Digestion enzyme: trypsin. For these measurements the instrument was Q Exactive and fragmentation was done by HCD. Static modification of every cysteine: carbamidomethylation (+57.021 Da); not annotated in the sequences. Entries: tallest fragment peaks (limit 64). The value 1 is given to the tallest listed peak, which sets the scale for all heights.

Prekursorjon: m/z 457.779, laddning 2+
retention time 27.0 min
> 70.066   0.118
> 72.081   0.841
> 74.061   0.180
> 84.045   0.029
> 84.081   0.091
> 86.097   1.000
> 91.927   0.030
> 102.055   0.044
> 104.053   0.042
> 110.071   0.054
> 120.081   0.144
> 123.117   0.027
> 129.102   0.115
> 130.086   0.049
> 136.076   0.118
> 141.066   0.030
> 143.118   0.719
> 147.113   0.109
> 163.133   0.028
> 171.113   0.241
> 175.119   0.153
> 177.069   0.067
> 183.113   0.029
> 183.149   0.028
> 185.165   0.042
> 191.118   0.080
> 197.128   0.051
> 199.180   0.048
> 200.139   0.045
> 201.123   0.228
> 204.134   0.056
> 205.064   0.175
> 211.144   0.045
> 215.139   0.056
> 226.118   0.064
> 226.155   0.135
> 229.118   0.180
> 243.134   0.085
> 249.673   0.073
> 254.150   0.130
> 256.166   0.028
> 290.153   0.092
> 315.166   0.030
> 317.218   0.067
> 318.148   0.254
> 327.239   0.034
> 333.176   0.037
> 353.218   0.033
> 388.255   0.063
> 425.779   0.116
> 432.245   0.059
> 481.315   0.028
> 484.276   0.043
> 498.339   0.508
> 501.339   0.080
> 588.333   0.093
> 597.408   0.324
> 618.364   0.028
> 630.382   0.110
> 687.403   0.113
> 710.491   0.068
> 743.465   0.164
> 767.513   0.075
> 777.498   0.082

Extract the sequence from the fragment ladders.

The precursor appears at m/z 457.779 with charge 2+; its neutral mass is 913.543 Da.

In the y series, reading runs from the C-terminus and begins at water plus a proton (19.018):
y1 175.119: +156.101 = R
y ion 498.339: +323.220 = an unassigned stretch
y ion 597.408: +99.069 = V
y ion 710.491: +113.083 = L/I
y ion 767.513: +57.022 = G
Intact peptide (MH+) less the final y ion: 147.04 = M(+15.99)

We read the b series from the N-terminus, starting from a proton (1.007):
b2 205.064: +204.057 = a gap that fits G + M(+15.99) (order open)
b3 318.148: +113.084 = L/I

Reading, N- to C-terminus: M[Oxidation]GLV(323.220 Da)R (unresolved stretches are given as masses). Leu and Ile weigh the same, so both are written L.

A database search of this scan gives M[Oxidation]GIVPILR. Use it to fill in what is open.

- PIL: calculated 323.221, observed 323.220
Total: 913.542 Da calculated, 913.543 Da from the precursor.

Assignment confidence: 0.99
Identified fragments: P immonium 70.066 | V immonium 72.081 | L/I immonium 86.097 | M immonium 104.053 | b2-64 141.066 | y1 175.119 | a2 177.069 | int PI-28 183.149 | int VP 197.128 | b2 205.064 | int PI 211.144 | y4(2+) 249.673 | b3-64 254.150 | a3 290.153 | b3 318.148 | b4-64 353.218 | p-64(2+) 425.779 | y4-17 481.315 | y4 498.339 | y5 597.408 | y6 710.491 | y7 767.513
Probably mixed in: AVLELAGIK (2+, m/z 457.29): y1 147.113 | b2 171.113 | y3 317.218 | y4 388.255 | y5 501.339 | y6 630.382 | y7 743.465